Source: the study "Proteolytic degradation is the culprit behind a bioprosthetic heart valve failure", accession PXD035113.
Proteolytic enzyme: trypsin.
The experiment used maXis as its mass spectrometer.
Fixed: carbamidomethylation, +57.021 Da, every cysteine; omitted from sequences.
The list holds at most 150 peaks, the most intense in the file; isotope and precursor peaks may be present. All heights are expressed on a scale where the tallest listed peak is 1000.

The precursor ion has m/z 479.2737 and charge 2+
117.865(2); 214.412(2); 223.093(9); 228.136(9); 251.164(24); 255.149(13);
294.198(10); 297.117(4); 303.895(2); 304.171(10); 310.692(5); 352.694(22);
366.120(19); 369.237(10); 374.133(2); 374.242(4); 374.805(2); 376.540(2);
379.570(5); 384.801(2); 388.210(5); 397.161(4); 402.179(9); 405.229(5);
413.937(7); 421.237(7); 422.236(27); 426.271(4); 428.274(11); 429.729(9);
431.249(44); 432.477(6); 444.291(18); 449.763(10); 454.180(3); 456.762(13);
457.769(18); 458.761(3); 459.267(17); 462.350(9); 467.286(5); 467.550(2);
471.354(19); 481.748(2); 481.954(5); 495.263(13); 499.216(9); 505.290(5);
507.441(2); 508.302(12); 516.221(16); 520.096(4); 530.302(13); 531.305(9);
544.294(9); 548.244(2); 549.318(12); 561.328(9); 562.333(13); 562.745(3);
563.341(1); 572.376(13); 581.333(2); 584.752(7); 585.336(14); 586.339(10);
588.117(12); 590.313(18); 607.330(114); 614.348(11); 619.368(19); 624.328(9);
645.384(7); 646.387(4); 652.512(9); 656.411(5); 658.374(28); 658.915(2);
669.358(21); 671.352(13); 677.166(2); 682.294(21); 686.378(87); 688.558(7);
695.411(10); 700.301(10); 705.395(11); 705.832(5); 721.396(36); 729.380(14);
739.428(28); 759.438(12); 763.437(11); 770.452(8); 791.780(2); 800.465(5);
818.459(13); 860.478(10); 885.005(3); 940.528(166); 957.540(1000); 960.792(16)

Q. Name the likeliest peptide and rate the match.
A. PPRPTHPR
Estimated probability: 99%
Runners-up: -

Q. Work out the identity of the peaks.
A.
  957.540 precursor+
  607.330 y5+
  686.378 b6+
  422.236 y7-NH3++
  590.313 y5-NH3+
  255.149 y2-NH3+
  549.318 b5+
  763.437 y6+
  304.171 y5++

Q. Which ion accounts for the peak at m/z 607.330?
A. The signal at m/z 607.330 corresponds to y5+, namely the last 5 residues (PTHPR), charge 1+.

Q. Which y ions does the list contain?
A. y5 and y6.

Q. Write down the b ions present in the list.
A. b5 and b6.

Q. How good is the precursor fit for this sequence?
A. The mass error is +2.5 ppm, as the calculated m/z is 479.2725.